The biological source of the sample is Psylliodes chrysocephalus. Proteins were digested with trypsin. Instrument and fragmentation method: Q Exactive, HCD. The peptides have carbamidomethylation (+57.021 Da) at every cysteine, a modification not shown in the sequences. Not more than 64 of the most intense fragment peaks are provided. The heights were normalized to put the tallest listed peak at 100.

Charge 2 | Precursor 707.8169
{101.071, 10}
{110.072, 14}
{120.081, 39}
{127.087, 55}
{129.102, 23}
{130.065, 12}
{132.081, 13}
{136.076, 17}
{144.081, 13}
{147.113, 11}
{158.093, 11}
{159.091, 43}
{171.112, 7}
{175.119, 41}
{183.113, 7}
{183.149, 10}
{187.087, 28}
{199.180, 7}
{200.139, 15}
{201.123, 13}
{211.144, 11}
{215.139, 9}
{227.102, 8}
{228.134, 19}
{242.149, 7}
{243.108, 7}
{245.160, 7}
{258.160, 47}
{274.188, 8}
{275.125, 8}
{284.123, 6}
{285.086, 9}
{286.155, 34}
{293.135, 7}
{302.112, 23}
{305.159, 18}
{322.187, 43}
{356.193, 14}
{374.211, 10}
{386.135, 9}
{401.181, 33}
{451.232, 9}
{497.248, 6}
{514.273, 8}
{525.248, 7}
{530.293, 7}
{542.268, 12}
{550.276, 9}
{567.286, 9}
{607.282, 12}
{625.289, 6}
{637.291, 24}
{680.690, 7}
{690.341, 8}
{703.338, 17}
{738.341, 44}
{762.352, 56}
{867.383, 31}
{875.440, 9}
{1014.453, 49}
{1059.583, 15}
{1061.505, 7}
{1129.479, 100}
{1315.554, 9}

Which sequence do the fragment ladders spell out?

The precursor at m/z 707.8169, charge 2+, has a neutral mass of 1413.619 Da.

For the y series, read from the C-terminus and start from water plus a proton (19.018):
y1 175.119: +156.101 = R
y3 451.232: +276.113 = a gap consistent with E + F
y5 637.291: +186.059 = a gap consistent with A + D, or E + G
y6 738.341: +101.050 = T
y7 867.383: +129.042 = E
y8 1014.453: +147.070 = F
y9 1129.479: +115.026 = D
y10 1315.554: +186.075 = W
Going from the last y ion to the whole peptide (MH+): 99.07 = V

b series, N-terminal end first, starting from the mass of a proton (1.007):
b2 286.155: +285.148 = a gap consistent with E + R, or V + W
b3 401.181: +115.026 = D

Combined: VWDFET<gap 186.059><gap 276.113>R. These steps give only the mass of each gap.

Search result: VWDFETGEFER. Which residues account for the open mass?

GE accounts for the 186.059 gap (calc. 186.064).
FE accounts for the 276.113 gap (calc. 276.111).
The whole peptide comes to 1413.620 Da, against 1413.619 measured.

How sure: 98%
Ion assignments: 120.081 is Imm-F | 158.093 is y1-NH3 | 159.091 is Imm-W | 175.119 is y1 | 258.160 is a2 | 286.155 is b2 | 302.112 is int. WD | 401.181 is b3 | 451.232 is y3 | 637.291 is y5 | 738.341 is y6 | 867.383 is y7 | 1014.453 is y8 | 1129.479 is y9 | 1315.554 is y10